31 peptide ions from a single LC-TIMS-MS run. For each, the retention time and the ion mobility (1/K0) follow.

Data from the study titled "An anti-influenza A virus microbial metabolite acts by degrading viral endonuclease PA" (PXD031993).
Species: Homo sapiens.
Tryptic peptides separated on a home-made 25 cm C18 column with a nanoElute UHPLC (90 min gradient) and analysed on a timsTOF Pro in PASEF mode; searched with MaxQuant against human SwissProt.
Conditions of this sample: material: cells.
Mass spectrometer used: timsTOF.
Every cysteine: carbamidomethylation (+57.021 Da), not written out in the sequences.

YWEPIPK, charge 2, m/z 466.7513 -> 1/K0 0.812, RT 41.0 min
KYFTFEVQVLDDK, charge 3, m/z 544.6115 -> 1/K0 0.794, RT 60.8 min
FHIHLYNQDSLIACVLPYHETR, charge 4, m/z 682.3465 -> 1/K0 0.961, RT 65.3 min
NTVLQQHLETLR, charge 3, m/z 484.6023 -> 1/K0 0.846, RT 35.9 min
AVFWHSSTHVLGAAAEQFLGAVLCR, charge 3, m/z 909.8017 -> 1/K0 1.037, RT 84.2 min
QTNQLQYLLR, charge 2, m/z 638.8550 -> 1/K0 0.967, RT 51.8 min
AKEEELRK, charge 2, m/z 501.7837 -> 1/K0 0.845, RT 6.3 min
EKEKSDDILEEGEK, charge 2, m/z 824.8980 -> 1/K0 1.045, RT 13.1 min
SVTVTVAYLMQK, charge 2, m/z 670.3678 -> 1/K0 1.029, RT 60.3 min
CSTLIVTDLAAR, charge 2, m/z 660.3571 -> 1/K0 0.967, RT 52.4 min
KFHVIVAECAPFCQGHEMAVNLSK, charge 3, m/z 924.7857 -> 1/K0 1.008, RT 49.7 min
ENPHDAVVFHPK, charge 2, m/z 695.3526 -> 1/K0 0.995, RT 16.0 min
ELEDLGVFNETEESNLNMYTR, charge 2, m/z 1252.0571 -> 1/K0 1.316, RT 73.0 min
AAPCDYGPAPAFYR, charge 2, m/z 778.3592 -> 1/K0 1.031, RT 45.1 min
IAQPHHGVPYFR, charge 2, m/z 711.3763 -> 1/K0 1.011, RT 22.0 min
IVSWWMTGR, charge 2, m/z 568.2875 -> 1/K0 0.861, RT 62.3 min
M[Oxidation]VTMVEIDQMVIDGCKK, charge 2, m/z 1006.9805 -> 1/K0 1.254, RT 61.9 min
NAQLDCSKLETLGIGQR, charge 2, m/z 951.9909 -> 1/K0 1.183, RT 44.8 min
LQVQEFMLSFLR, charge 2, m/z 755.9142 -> 1/K0 1.006, RT 89.5 min
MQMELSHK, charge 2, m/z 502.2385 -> 1/K0 0.840, RT 13.8 min
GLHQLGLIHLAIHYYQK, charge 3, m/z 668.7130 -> 1/K0 0.954, RT 54.3 min
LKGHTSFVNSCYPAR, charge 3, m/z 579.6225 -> 1/K0 0.897, RT 17.1 min
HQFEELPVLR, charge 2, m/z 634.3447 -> 1/K0 0.954, RT 44.7 min
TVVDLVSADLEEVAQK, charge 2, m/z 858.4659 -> 1/K0 1.105, RT 79.4 min
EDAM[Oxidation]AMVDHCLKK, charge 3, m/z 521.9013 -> 1/K0 0.785, RT 21.6 min
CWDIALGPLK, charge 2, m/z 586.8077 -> 1/K0 0.920, RT 68.4 min
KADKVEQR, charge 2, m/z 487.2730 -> 1/K0 0.817, RT 1.9 min
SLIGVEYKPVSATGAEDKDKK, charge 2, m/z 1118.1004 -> 1/K0 1.267, RT 28.4 min
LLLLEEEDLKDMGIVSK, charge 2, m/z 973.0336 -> 1/K0 1.255, RT 72.8 min
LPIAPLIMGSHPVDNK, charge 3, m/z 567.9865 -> 1/K0 0.912, RT 59.3 min
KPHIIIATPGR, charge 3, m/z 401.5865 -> 1/K0 0.770, RT 18.8 min